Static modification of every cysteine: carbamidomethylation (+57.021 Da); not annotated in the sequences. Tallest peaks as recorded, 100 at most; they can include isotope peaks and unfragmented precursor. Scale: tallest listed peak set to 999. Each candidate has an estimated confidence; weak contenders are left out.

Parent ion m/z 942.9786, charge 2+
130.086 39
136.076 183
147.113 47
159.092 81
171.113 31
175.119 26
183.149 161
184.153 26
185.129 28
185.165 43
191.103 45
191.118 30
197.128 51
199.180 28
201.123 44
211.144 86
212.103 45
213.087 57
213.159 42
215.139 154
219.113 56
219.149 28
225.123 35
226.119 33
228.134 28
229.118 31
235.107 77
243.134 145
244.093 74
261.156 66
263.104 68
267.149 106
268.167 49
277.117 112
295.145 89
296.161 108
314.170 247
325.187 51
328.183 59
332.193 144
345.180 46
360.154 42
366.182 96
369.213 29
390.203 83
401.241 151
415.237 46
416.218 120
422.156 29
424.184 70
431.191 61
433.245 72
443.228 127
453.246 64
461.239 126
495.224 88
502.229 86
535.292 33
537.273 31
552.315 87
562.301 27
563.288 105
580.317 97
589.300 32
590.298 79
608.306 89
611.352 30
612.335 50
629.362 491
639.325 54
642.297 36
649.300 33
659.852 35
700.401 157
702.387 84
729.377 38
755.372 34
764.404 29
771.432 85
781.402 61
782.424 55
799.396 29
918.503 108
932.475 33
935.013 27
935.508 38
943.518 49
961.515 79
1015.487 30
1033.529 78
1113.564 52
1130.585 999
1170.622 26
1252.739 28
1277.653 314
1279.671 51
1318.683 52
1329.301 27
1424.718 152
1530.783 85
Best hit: ELAFFFPDFAAPTVANK (0.99)
Chemical formula: C92H129N19O24
Calculated monoisotopic mass: 1883.9458 Da
Precursor error: -1.7 ppm
Intensity explained: 60%
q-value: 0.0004
Protein match: Nucleoside diphosphate kinase-like domain-containing protein (NEMVEDRAFT_v1g101462, A7S268)
Protein positions: 262-278
Organism: Nematostella vectensis
Precursor neutral mass: 1883.943 Da
Explained peaks: y11 = 1130.585 | y6 = 629.362 | y12 = 1277.653 | b3 = 314.170 | y7 = 700.401 | a2 = 215.139 | y13 = 1424.718 | b2 = 243.134 | y3 = 332.193 | b4-H2O = 443.228 | b4 = 461.239 | b3-H2O = 296.161 | y9 = 918.503 | internal FF-CO = 267.149 | internal AFF = 366.182 | internal FF = 295.145 | b5 = 608.306 | internal PDFAA = 502.229 | y8 = 771.432 | b5-H2O = 590.298 | y10 = 1033.529 | internal DF-CO = 235.107 | a4 = 433.245 | internal DF = 263.104 | y2 = 261.156 | internal PDFA = 431.191 | internal PD = 213.087 | internal AF = 219.113 | y12++ = 639.325 | y11-NH3 = 1113.564 | y6-NH3 = 612.335 | y1 = 147.113 | internal TV = 201.123 | internal FPD = 360.154 | y1-NH3 = 130.086 | b2-H2O = 225.123 | b6 = 755.372 | internal VA = 171.113 | internal AF-CO = 191.118 | y6-H2O = 611.352 | internal APTV = 369.213 | internal LA = 185.129

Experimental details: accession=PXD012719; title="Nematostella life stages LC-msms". This one is from Nematostella vectensis. Protein cleavage by trypsin. Which instrument? Q Exactive. The software merged each recognised isotope cluster into one peak at charge 1.